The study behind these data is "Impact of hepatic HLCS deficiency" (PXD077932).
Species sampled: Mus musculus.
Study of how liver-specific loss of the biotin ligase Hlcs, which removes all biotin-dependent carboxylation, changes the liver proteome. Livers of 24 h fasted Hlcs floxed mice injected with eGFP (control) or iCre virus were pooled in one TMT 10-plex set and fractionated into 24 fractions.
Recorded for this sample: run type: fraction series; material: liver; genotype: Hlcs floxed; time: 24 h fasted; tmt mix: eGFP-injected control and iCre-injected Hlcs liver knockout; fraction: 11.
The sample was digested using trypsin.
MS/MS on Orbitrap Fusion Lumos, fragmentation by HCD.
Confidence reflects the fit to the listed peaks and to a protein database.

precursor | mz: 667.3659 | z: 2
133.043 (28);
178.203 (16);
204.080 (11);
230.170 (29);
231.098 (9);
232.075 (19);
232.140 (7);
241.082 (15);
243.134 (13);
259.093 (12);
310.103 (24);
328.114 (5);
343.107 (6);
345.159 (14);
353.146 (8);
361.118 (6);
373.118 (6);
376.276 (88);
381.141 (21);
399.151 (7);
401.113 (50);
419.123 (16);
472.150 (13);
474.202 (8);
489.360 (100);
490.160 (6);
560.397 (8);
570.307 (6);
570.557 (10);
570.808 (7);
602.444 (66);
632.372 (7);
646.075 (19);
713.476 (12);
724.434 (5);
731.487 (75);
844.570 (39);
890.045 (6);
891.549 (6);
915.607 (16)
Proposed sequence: EEC[+57.0215]ALEIIK[+229.1629]
Confidence in the match: near certain, 99%
PTMs: carbamidomethylation on C3 and a TMT 6/10/11-plex tag on K9 | Formula: C55[13C]4H101N12[15N]O19S | Calculated monoisotopic mass: 1332.7162 Da | Share of listed intensity explained: 80% | Backbone bonds with an ion: 7 of 8 | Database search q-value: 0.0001 | From protein: 11-beta-hydroxysteroid dehydrogenase 1 (Hsd11b1, P50172) | Location: 239-247 | Residues the ladder does not order: none
What each peak is:
m/z 376.28: y1
m/z 489.36: y2
m/z 602.44: y3
m/z 731.49: y4
m/z 844.57: y5
m/z 915.61: y6
m/z 259.09: b2
m/z 419.12: b3
m/z 490.16: b4
m/z 713.48: y4-H2O
m/z 241.08: b2-H2O
m/z 401.11: b3-H2O
m/z 472.15: b4-H2O
m/z 231.10: a2
m/z 204.08: internal-C[+57.0215]A-CO
m/z 232.08: internal-C[+57.0215]A
m/z 243.13: internal-LE
m/z 343.11: internal-EC[+57.0215]A-H2O
m/z 345.16: internal-C[+57.0215]AL
m/z 361.12: internal-EC[+57.0215]A
m/z 474.20: internal-EC[+57.0215]AL
m/z 133.04: imm(C(cam))
m/z 230.17: cleaved tag